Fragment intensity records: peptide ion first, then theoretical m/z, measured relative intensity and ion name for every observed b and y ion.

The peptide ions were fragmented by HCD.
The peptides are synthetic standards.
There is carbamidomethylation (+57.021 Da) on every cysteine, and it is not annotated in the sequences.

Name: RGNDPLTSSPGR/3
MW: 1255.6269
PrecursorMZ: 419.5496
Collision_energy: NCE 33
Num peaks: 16
165.10 3 y3++
175.12 14 y1+
214.13 1 b2+
222.10 1 b4++
232.14 3 y2+
270.63 6 b5++
328.17 9 b3+
329.19 19 y3+
377.70 1 b7++
416.23 15 y4+
443.20 100 b4+
503.26 35 y5+
540.25 43 b5+
604.30 51 y6+
653.34 10 b6+
717.39 3 y7+

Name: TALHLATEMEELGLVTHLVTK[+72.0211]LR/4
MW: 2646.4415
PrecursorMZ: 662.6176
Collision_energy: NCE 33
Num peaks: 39
173.09 3 b2+
175.12 12 y1+
197.13 4 y4+++
286.18 1 b3+
288.20 6 y2+
354.71 1 b7++
419.23 3 b8++
423.24 17 b4+
469.79 28 y7++
484.75 2 b9++
488.32 5 y3+
520.32 27 y8++
536.32 21 b5+
549.27 5 b10++
569.85 20 y9++
589.37 30 y4+
607.36 24 b6+
613.79 2 b11++
626.39 12 y10++
647.36 3 y16+++
654.90 100 y11++
688.44 47 y5+
708.40 14 b7+
711.45 37 y12++
775.97 31 y13++
801.52 51 y6+
837.45 49 b8+
840.49 21 y14++
906.01 6 y15++
938.58 37 y7+
968.49 21 b9+
1039.63 50 y8+
1097.53 23 b10+
1138.69 16 y9+
1226.57 23 b11+
1251.78 2 y10+
1308.80 7 y11+
1396.68 1 b13+
1421.88 2 y12+

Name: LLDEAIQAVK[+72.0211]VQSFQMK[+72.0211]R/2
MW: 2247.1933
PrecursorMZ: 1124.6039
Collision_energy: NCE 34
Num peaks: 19
175.12 61 y1+
227.18 20 b2+
342.20 24 b3+
375.24 9 y2+
471.24 8 b4+
506.28 16 y3+
542.28 37 b5+
634.33 14 y4+
781.40 16 y5+
854.46 19 b8+
868.43 42 y6+
996.49 80 y7+
1095.56 68 y8+
1295.68 100 y9+
1394.75 65 y10+
1465.78 65 y11+
1467.81 24 b13+
1593.84 55 y12+
1706.93 24 y13+

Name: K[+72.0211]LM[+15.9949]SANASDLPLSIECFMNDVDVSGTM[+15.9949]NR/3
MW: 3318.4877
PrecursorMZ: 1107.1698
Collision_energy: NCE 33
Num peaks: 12
175.12 100 y1+
314.21 21 b2+
594.27 24 y5+
619.31 20 b5+
681.30 67 y6+
780.37 21 y7+
895.39 28 y8+
1006.45 26 b9+
1119.54 39 b10+
1223.53 29 y11+
1354.57 23 y12+
1416.70 21 b13+

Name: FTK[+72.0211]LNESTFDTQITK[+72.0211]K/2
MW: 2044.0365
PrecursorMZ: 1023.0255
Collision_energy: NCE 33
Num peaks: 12
147.11 47 y1+
249.12 14 b2+
347.23 80 y2+
448.28 100 y3+
449.24 73 b3+
561.36 30 y4+
790.47 41 y6+
905.49 29 y7+
1052.56 26 y8+
1153.61 25 y9+
1240.64 42 y10+
1483.73 27 y12+

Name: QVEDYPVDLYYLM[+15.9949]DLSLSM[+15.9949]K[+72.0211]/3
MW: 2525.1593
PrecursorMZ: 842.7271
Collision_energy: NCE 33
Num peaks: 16
110.07 6 y1++
227.10 9 y3++
228.13 7 b2+
357.18 41 b3+
472.20 100 b4+
571.28 35 y9++
635.27 19 b5+
652.81 13 y10++
653.32 7 y5+
848.40 7 y13++
1141.55 6 y9+
1199.56 58 y19++
1222.56 29 b10+
1304.61 78 y10+
1385.63 56 b11+
1695.79 12 y13+

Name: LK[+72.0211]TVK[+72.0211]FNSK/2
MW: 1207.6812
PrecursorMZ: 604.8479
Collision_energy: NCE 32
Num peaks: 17
147.11 38 y1+
234.14 13 y2+
314.21 46 b2+
348.19 21 y3+
348.19 21 y5++
397.72 1 y6++
415.26 17 b3+
431.26 2 b6++
448.25 2 y7++
495.26 38 y4+
514.32 1 b4+
548.31 25 y8++
695.37 24 y5+
714.44 1 b5+
794.44 28 y6+
895.49 100 y7+
1095.60 7 y8+

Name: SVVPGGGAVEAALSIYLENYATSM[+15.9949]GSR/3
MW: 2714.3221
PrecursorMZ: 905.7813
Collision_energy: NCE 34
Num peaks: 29
175.12 17 y1+
187.11 100 b2+
262.15 4 y2+
286.18 24 b3+
319.17 18 y3+
363.17 2 y7++
466.21 9 y4+
553.24 21 y5+
625.33 2 b8+
654.29 32 y6+
724.40 4 b9+
725.32 52 y7+
804.37 13 y14++
853.44 5 b10+
888.39 23 y8+
924.48 4 b11+
995.52 8 b12+
1002.43 35 y9+
1108.60 3 b13+
1131.47 36 y10+
1138.55 2 y22++
1195.63 4 b14+
1215.58 2 y24++
1244.56 21 y11+
1407.62 24 y12+
1520.70 5 y13+
1607.74 9 y14+
1720.82 4 y15+
1791.86 2 y16+

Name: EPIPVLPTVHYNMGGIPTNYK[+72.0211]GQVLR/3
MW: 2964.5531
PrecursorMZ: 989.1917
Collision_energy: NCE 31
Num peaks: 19
175.12 34 y1+
340.19 1 b3+
387.27 1 y3+
437.24 5 b4+
536.31 3 b5+
572.35 6 y5+
624.34 21 y10++
772.47 12 y6+
1010.51 15 y17++
1049.57 14 y8+
1159.09 10 y20++
1215.63 16 y21++
1247.67 100 y10+
1313.69 30 y23++
1339.69 15 b24++
1360.76 4 y11+
1370.24 7 y24++
1474.80 9 y13+
1882.95 4 y16+

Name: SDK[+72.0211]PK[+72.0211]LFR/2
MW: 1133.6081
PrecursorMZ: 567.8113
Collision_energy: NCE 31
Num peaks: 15
175.12 8 y1+
203.07 6 b2+
318.20 1 y4++
322.19 8 y2+
366.72 24 y5++
403.18 25 b3+
407.22 1 b6++
435.27 9 y3+
466.78 19 y6++
500.24 1 b4+
524.30 1 y7++
635.39 8 y4+
732.44 100 y5+
932.56 8 y6+
1047.58 1 y7+

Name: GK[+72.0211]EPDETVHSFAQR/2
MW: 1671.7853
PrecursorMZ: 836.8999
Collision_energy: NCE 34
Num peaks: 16
175.12 58 y1+
258.14 56 b2+
303.18 15 y2+
374.21 11 y3+
521.28 8 y4+
537.77 4 y9++
595.28 5 y10++
608.32 30 y5+
643.81 41 y11++
745.37 54 y6+
844.44 21 y7+
945.49 20 y8+
1074.53 18 y9+
1189.56 14 y10+
1286.61 100 y11+
1415.66 14 y12+